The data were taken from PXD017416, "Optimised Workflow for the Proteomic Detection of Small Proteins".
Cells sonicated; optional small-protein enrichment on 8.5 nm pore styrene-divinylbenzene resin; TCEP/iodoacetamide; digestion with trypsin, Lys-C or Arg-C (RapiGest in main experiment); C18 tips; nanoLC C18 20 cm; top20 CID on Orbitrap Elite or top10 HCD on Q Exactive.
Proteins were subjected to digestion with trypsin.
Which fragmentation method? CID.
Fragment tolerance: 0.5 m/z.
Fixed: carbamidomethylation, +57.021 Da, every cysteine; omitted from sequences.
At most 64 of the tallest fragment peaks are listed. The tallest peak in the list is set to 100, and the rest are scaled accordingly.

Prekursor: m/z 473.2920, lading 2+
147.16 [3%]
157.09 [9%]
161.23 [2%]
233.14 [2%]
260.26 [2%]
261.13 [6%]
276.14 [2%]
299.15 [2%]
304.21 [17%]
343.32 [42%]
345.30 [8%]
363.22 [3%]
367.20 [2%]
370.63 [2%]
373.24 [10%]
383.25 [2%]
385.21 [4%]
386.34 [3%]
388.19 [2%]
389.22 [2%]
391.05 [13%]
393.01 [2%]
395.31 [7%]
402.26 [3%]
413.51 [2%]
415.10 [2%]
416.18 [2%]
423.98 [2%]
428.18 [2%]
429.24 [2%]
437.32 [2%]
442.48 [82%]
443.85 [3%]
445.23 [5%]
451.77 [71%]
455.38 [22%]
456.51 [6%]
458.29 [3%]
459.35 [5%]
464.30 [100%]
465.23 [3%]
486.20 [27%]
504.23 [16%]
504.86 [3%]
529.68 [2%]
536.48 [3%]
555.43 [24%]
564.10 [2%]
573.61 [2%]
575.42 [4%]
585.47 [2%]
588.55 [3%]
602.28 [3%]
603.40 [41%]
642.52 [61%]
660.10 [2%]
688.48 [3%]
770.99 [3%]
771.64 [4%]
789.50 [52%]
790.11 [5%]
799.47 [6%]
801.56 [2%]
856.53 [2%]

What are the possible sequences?
1) (carb)-LFSIVPVK - probable

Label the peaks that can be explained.
147.16 y1+; 157.09 b1+; 304.21 b2+; 343.32 y3+; 363.22 a3+; 373.24 b3-H2O+; 391.05 b3+; 395.31 y7++; 442.48 y4+; 464.30 precursor-H2O++; 486.20 b4-H2O+; 504.23 b4+; 555.43 y5+; 575.42 a5+; 603.40 b5+; 642.52 y6+; 789.50 y7+; 799.47 b7+

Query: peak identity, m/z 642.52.
m/z 642.52 = y6+; the last 6 residues (SIVPVK), charge 1+.